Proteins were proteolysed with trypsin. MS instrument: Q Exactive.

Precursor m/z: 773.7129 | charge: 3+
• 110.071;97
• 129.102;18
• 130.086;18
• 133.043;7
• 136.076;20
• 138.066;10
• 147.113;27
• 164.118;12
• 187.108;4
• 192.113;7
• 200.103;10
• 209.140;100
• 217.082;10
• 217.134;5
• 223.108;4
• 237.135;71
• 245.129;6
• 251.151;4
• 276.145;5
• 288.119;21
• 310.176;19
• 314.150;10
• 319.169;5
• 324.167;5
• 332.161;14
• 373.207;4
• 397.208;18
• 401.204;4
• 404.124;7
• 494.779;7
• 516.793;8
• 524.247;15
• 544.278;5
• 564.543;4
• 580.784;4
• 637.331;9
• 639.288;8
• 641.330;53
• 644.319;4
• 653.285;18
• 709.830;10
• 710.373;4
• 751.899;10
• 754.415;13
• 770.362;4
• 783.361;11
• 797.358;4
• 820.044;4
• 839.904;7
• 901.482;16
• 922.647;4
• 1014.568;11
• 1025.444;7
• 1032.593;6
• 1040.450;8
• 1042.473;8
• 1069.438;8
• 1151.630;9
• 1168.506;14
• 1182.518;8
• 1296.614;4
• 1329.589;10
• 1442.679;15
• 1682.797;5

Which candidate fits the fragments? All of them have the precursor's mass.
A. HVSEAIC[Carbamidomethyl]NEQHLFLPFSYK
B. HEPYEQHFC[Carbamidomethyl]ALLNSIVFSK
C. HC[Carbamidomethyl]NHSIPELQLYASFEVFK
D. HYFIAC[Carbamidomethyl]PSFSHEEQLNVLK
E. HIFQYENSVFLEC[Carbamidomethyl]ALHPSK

Select A (HVSEAIC[Carbamidomethyl]NEQHLFLPFSYK). How many b and y ions match? 22 for A, 1 for B, 1 for C, 1 for D and 2 for E.

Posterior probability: 99%
Explained peaks: y1 (147.113), y2 (310.176), y3 (397.208), y4 (544.278), y5 (641.330), y6 (754.415), y7 (901.482), y8 (1014.568), y9 (1151.630), y13 (1682.797), b2 (237.135), b3 (324.167), b5 (524.247), b6 (637.331), b6^2 (319.169), b7 (797.358), b9 (1040.450), b10 (1168.506), b11^2 (653.285), b12^2 (709.830), b13^2 (783.361), b14^2 (839.904), y1-H2O (129.102), y1-NH3 (130.086), a2 (209.140), internal VS (187.108), internal SE (217.082), internal PF-CO (217.134), internal PF (245.129), internal HL (251.151), internal SEA (288.119), internal PFS-H2O (314.150), internal PFS (332.161), internal SEAI (401.204), internal C[Carbamidomethyl]NE (404.124), immonium H (110.071), immonium C(cam) (133.043), immonium Y (136.076)